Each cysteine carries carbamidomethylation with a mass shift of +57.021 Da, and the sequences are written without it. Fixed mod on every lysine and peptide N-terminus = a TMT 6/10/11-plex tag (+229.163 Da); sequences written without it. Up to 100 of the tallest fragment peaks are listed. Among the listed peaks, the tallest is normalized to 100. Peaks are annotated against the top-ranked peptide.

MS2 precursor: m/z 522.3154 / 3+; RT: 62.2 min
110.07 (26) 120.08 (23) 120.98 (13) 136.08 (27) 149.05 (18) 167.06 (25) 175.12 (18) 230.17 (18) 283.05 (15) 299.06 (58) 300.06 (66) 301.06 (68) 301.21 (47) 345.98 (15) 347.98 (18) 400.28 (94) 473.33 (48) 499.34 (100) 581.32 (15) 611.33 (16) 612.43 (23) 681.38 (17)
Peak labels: 499.34: b3; 400.28: b2; 301.21: b1; 110.07: H immonium; 612.43: b4; 175.12: y1; 230.17: tag ion; 611.33: y5
Peptide: AVVLQTLEGHLR
Certainty: 0.99
Theoretical neutral mass: 1563.9300 Da
Bonds covered: 6 of 11
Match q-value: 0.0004
Source protein: Flotillin (flot2b, Q6PFT0)
Protein positions: 101-112
Species: Danio rerio
Neutral mass: 1563.924 Da
Stretches of unproven order: Q5-L7, E8-L11

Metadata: Derived from Danio rerio. Sample details: material: testis; time: 21 days exposure. Protease: trypsin. Data acquired on Q Exactive.